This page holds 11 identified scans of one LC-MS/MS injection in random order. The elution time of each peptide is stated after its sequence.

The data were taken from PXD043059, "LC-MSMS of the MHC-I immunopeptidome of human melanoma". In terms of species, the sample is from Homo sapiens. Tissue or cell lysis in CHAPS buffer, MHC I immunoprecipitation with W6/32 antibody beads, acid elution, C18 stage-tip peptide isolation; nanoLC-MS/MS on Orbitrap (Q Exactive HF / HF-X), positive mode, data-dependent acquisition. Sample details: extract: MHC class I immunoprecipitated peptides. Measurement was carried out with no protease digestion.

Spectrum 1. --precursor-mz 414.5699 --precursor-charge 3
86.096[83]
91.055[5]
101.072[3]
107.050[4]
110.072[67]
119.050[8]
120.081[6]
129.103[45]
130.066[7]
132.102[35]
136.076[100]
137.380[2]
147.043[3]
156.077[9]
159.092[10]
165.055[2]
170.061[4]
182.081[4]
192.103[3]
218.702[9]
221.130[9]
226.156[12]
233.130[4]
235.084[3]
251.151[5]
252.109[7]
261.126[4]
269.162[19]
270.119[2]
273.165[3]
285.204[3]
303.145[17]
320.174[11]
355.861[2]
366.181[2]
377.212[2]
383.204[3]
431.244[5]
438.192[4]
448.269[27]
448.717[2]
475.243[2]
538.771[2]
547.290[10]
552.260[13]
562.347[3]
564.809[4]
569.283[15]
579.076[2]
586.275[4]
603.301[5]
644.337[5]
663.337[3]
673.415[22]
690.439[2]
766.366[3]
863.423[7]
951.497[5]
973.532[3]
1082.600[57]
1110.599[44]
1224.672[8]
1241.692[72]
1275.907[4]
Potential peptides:
1. YRKPKWNHL: confident
Peak annotations: 86.096 -> immonium L/I | 110.072 -> immonium H | 132.102 -> y1 | 136.076 -> immonium Y | 159.092 -> immonium W | 192.103 -> y3^2+ | 226.156 -> int(KP) | 251.151 -> y2-18 | 252.109 -> int(NH) | 269.162 -> y2 | 273.165 -> b4^2+ | 285.204 -> int(RK) | 303.145 -> b2-17 | 320.174 -> b2 | 366.181 -> y3-17 | 383.204 -> y3 | 431.244 -> b3-17 | 438.192 -> int(WNH) | 448.269 -> b3 | 547.290 -> b8-17^2+ | 552.260 -> y4-17 | 569.283 -> y4 | 663.337 -> int(PKWNH) | 673.415 -> b5 | 973.532 -> b7 | 1082.600 -> a8 | 1110.599 -> b8 | 1241.692 -> precursor
Probably mixed in: KTFPYQHRY (3+, m/z 413.88): 182.081 -> y1 | 475.243 -> y3 | 603.301 -> y4 | 766.366 -> y5 | 863.423 -> y6
Retention time: 32.8 min

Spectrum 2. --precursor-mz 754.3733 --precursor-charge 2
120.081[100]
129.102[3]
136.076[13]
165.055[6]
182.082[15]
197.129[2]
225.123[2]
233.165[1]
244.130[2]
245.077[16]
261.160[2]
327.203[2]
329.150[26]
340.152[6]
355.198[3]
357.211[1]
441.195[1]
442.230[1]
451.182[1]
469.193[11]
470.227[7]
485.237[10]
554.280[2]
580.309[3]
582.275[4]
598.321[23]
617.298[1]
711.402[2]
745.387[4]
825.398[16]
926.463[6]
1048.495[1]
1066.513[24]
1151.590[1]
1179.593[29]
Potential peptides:
1. [Gln->pyro-Glu]-QIDEIKDPSGLFY: confident
Peak annotations: 120.081 -> immonium F | 136.076 -> immonium Y | 182.082 -> y1 | 197.129 -> a2 | 225.123 -> b2 | 233.165 -> int(LF-28) | 244.130 -> int(KD) | 245.077 -> int(DE) | 261.160 -> int(LF) | 329.150 -> y2 | 340.152 -> b3 | 355.198 -> int(PSGL) | 357.211 -> int(IKD) | 441.195 -> a4 | 442.230 -> y3 | 451.182 -> b4-18 | 469.193 -> b4 | 554.280 -> a5 | 582.275 -> b5 | 825.398 -> b7 | 926.463 -> y8 | 1048.495 -> b10-18 | 1066.513 -> b10 | 1151.590 -> a11 | 1179.593 -> b11
Retention time: 97.3 min

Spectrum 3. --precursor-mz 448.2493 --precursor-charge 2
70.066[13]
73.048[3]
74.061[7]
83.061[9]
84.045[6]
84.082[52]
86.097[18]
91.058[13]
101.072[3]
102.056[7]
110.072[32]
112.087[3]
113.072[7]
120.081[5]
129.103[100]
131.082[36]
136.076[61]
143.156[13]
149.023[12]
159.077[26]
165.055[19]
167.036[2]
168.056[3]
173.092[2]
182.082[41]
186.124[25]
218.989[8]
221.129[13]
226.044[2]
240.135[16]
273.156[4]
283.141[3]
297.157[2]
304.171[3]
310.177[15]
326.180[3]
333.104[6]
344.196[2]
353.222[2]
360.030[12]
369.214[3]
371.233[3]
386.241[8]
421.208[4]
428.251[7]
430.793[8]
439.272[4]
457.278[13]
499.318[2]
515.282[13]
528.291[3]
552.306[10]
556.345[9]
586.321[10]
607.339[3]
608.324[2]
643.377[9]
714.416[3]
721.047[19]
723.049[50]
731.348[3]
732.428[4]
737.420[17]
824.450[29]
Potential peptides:
1. ASGKIEKY: confident
Peak annotations: 84.045 -> immonium E-18 | 84.082 -> immonium K-17 | 86.097 -> immonium L/I | 102.056 -> immonium E | 131.082 -> a2 | 136.076 -> immonium Y | 159.077 -> b2 | 182.082 -> y1 | 273.156 -> int(SGK) | 310.177 -> y2 | 326.180 -> b4-18 | 344.196 -> b4 | 353.222 -> int(KIE-18) | 369.214 -> y6^2+ | 371.233 -> int(KIE) | 386.241 -> int(SGKI) | 421.208 -> y3-18 | 428.251 -> int(GKIE) | 439.272 -> b5-18 | 457.278 -> b5 | 552.306 -> y4 | 586.321 -> b6 | 714.416 -> b7 | 737.420 -> y6 | 824.450 -> y7
Retention time: 20.5 min

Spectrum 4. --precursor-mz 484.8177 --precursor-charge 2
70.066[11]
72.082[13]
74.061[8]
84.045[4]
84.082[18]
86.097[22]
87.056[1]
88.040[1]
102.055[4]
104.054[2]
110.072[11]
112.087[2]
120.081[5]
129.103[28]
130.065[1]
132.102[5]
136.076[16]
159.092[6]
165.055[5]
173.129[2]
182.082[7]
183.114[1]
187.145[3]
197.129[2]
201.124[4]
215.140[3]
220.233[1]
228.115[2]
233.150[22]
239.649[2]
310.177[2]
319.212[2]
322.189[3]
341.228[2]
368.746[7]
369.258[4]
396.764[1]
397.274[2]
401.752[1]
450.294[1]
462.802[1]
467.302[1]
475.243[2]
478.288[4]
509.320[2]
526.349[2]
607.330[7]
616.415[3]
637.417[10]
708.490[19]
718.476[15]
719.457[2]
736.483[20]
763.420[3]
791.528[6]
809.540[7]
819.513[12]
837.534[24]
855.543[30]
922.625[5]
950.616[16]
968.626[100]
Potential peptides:
1. [Gln->pyro-Glu]-QLKRKVTL: confident
Peak annotations: 72.082 -> immonium V | 74.061 -> immonium T | 84.045 -> a1 | 84.082 -> immonium K-17 | 86.097 -> immonium L/I | 112.087 -> immonium R-17 | 132.102 -> y1 | 197.129 -> a2 | 215.140 -> y2-18 | 233.150 -> y2 | 319.212 -> b5^2+ | 368.746 -> b6^2+ | 509.320 -> b4 | 616.415 -> y5 | 637.417 -> b5 | 708.490 -> a6 | 718.476 -> b6-18 | 719.457 -> b6-17 | 736.483 -> b6 | 809.540 -> a7 | 837.534 -> b7 | 968.626 -> precursor
Retention time: 44.9 min

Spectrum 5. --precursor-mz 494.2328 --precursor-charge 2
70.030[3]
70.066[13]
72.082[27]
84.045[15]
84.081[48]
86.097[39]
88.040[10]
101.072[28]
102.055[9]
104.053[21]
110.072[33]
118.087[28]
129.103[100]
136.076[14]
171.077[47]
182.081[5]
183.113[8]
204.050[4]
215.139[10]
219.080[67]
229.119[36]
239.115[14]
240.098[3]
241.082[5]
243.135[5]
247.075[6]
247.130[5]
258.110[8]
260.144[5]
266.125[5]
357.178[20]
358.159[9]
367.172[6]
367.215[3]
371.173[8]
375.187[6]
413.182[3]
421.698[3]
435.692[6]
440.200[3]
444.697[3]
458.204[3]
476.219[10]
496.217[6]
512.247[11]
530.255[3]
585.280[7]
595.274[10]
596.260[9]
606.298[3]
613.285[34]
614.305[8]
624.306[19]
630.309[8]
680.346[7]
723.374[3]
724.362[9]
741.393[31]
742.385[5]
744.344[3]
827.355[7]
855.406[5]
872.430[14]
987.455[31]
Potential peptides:
1. DMKTHQEV: confident
Peak annotations: 72.082 -> immonium V | 84.045 -> immonium E-18 | 84.081 -> immonium K-17 | 88.040 -> a1 | 101.072 -> immonium Q | 102.055 -> immonium E | 104.053 -> immonium M | 110.072 -> immonium H | 118.087 -> y1 | 219.080 -> a2 | 229.119 -> y2-18 | 239.115 -> int(TH) | 240.098 -> int(QE-18) | 247.075 -> b2 | 247.130 -> y2 | 258.110 -> int(QE) | 260.144 -> int(MK) | 266.125 -> int(HQ) | 357.178 -> y3-18 | 358.159 -> y3-17 | 367.172 -> int(THQ) | 371.173 -> b6^2+ | 375.187 -> y3 | 435.692 -> b7^2+ | 458.204 -> b4-18 | 476.219 -> b4 | 496.217 -> int(THQE) | 512.247 -> y4 | 585.280 -> a5 | 595.274 -> b5-18 | 596.260 -> b5-17 | 613.285 -> b5 | 723.374 -> y6-18 | 724.362 -> y6-17 | 741.393 -> y6 | 855.406 -> y7-17 | 872.430 -> y7 | 987.455 -> precursor
Retention time: 22.4 min

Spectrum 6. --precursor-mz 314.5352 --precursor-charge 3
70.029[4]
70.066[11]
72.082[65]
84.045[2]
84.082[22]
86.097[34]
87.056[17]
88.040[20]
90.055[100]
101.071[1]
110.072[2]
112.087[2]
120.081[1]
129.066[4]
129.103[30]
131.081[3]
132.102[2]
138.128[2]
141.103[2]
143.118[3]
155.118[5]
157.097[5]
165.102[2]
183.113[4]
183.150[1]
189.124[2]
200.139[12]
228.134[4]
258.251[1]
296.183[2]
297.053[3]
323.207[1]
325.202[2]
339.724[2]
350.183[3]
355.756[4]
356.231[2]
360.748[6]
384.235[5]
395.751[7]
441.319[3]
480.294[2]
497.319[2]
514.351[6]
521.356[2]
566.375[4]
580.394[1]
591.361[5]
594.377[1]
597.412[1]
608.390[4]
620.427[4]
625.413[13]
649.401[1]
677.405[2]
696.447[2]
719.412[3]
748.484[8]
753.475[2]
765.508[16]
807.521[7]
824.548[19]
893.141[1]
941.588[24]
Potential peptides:
1. NLRLKAGVA: fairly confident
2. QVRLKGAGL: doubtful
More than one peptide fits the precursor and some of the fragments.
Peak annotations, taking the likeliest candidate: 72.082 -> immonium V | 84.082 -> immonium K-17 | 86.097 -> immonium L/I | 87.056 -> a1 | 90.055 -> y1 | 101.071 -> int(AG-28) | 112.087 -> immonium R-17 | 129.066 -> int(AG) | 129.103 -> int(GV-28) | 157.097 -> int(GV) | 189.124 -> y2 | 200.139 -> a2 | 228.134 -> b2 | 339.724 -> b6-18^2+ | 356.231 -> int(KAGV) | 384.235 -> b3 | 480.294 -> b4-17 | 497.319 -> b4 | 608.390 -> b5-17 | 625.413 -> b5 | 696.447 -> b6 | 753.475 -> b7 | 941.588 -> precursor
Retention time: 41.2 min

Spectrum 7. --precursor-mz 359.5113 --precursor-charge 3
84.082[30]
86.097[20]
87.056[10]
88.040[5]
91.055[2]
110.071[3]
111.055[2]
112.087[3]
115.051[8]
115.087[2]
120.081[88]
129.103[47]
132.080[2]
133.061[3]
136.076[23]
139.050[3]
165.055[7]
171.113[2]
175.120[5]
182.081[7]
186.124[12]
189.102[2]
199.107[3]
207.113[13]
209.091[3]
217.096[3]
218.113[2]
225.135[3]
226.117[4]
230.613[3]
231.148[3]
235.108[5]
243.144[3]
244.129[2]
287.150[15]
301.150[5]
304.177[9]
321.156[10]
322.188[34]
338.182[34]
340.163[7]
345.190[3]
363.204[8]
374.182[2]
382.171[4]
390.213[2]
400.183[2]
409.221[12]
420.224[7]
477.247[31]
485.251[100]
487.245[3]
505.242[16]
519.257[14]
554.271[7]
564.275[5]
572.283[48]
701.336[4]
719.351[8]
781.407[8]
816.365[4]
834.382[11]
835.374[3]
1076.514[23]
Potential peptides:
1. GGKDFSFRY: confident
Peak annotations: 84.082 -> immonium K-17 | 87.056 -> a2 | 88.040 -> immonium D | 112.087 -> immonium R-17 | 115.051 -> b2 | 120.081 -> immonium F | 136.076 -> immonium Y | 182.081 -> y1 | 186.124 -> int(GK) | 207.113 -> int(FS-28) | 217.096 -> int(FS-18) | 225.135 -> b3-18 | 226.117 -> b3-17 | 235.108 -> int(FS) | 243.144 -> b3 | 244.129 -> int(KD) | 301.150 -> int(GKD) | 304.177 -> int(FR) | 321.156 -> y2-17 | 338.182 -> y2 | 340.163 -> b4-18 | 477.247 -> a5 | 485.251 -> y3 | 505.242 -> b5 | 554.271 -> y4-18 | 572.283 -> y4 | 701.336 -> y5-18 | 719.351 -> y5 | 816.365 -> y6-18 | 834.382 -> y6 | 1076.514 -> precursor
Retention time: 55.0 min

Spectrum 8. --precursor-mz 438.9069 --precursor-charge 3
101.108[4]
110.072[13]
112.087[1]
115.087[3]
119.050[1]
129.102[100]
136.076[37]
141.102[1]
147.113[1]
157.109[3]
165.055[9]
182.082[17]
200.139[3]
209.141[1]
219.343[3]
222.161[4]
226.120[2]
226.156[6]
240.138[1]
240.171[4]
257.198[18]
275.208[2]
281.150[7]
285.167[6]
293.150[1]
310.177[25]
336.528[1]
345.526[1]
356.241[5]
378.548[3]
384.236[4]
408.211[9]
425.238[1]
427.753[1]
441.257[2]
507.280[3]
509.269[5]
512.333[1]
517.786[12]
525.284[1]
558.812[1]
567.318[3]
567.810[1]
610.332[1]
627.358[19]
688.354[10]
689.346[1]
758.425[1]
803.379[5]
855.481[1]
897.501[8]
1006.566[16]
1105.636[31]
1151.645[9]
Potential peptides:
1. RQVKDNRHVY: confident
Peak annotations: 101.108 -> immonium K | 110.072 -> immonium H | 112.087 -> immonium R-17 | 136.076 -> immonium Y | 182.082 -> y1 | 281.150 -> y2 | 285.167 -> b2 | 356.241 -> a3 | 384.236 -> b3 | 408.211 -> int(NRH) | 507.280 -> int(NRHV) | 509.269 -> b8-17^2+ | 512.333 -> b4 | 517.786 -> b8^2+ | 567.318 -> b9^2+ | 610.332 -> b5-17 | 627.358 -> b5 | 688.354 -> y5 | 803.379 -> y6 | 897.501 -> b7
Retention time: 15.7 min

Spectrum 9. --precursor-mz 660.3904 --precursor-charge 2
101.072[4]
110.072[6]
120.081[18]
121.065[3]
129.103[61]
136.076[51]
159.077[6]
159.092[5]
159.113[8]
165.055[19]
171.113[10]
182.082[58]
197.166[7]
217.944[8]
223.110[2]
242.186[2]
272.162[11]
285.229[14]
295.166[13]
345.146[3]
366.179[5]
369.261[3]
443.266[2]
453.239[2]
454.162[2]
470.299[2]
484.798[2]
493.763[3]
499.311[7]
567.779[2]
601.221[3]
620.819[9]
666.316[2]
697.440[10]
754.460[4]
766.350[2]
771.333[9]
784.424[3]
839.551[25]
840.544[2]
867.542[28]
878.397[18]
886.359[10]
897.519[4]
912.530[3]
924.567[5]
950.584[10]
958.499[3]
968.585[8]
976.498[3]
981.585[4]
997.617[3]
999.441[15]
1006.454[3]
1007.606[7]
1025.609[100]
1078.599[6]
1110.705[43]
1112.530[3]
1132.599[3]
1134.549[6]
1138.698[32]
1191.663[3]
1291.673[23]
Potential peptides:
1. KILRADGITGLY: confident
Peak annotations: 136.076 -> immonium Y | 159.077 -> int(TG) | 171.113 -> int(GI) | 182.082 -> y1 | 242.186 -> b2 | 272.162 -> int(GIT) | 295.166 -> y2 | 453.239 -> y4 | 484.798 -> b9^2+ | 697.440 -> b6 | 754.460 -> b7 | 839.551 -> a8 | 867.542 -> b8 | 950.584 -> b9-18 | 968.585 -> b9 | 997.617 -> a10 | 1007.606 -> b10-18 | 1025.609 -> b10 | 1078.599 -> y10 | 1110.705 -> a11 | 1138.698 -> b11 | 1191.663 -> y11
Retention time: 66.6 min

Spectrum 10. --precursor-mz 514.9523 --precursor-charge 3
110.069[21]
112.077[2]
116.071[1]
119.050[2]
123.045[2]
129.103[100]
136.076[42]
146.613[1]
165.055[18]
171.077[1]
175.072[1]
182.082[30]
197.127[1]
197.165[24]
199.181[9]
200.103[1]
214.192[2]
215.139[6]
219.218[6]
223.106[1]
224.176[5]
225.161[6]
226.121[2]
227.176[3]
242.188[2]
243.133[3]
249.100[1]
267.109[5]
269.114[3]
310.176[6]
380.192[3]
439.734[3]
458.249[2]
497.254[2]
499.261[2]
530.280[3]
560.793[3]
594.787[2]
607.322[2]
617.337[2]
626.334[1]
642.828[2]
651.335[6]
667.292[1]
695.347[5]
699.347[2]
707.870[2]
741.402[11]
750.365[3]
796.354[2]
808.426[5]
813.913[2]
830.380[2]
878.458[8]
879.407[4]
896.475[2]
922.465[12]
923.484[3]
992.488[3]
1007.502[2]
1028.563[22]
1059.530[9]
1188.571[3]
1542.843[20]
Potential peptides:
1. KIIEHNIRNDKY: confident
Peak annotations: 110.069 -> immonium H | 136.076 -> immonium Y | 182.082 -> y1 | 214.192 -> a2 | 224.176 -> b2-18 | 225.161 -> b2-17 | 242.188 -> b2 | 310.176 -> y2 | 380.192 -> int(IEH) | 499.261 -> int(IRND) | 530.280 -> y8^2+ | 594.787 -> y9^2+ | 617.337 -> b10^2+ | 642.828 -> y10-17^2+ | 651.335 -> y10^2+ | 695.347 -> y5 | 707.870 -> y11^2+ | 808.426 -> y6 | 922.465 -> y7 | 1059.530 -> y8 | 1188.571 -> y9 | 1542.843 -> precursor
Retention time: 28.8 min

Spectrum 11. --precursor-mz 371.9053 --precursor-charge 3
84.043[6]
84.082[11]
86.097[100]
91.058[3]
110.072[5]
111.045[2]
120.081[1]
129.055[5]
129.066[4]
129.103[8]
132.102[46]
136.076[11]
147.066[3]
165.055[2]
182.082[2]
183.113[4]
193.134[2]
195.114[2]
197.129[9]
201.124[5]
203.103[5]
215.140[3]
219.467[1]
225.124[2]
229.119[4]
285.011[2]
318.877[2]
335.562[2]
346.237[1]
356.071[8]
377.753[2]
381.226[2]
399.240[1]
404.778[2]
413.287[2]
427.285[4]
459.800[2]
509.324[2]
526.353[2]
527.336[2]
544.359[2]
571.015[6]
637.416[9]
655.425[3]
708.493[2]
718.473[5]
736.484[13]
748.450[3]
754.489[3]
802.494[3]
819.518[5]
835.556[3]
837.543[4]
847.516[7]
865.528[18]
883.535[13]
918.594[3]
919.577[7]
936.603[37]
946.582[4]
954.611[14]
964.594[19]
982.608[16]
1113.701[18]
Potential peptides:
1. ELRKKVEVL: confident
Peak annotations: 84.082 -> immonium K-17 | 86.097 -> immonium L/I | 132.102 -> y1 | 201.124 -> int(VE-28) | 215.140 -> a2 | 225.124 -> b2-18 | 229.119 -> int(VE) | 377.753 -> b6^2+ | 381.226 -> b3-18 | 399.240 -> b3 | 427.285 -> y7-18^2+ | 509.324 -> b4-18 | 527.336 -> b4 | 637.416 -> b5-18 | 655.425 -> b5 | 736.484 -> b6-18 | 754.489 -> b6 | 865.528 -> b7-18 | 883.535 -> b7 | 954.611 -> a8 | 964.594 -> b8-18 | 982.608 -> b8 | 1113.701 -> precursor
Retention time: 38.6 min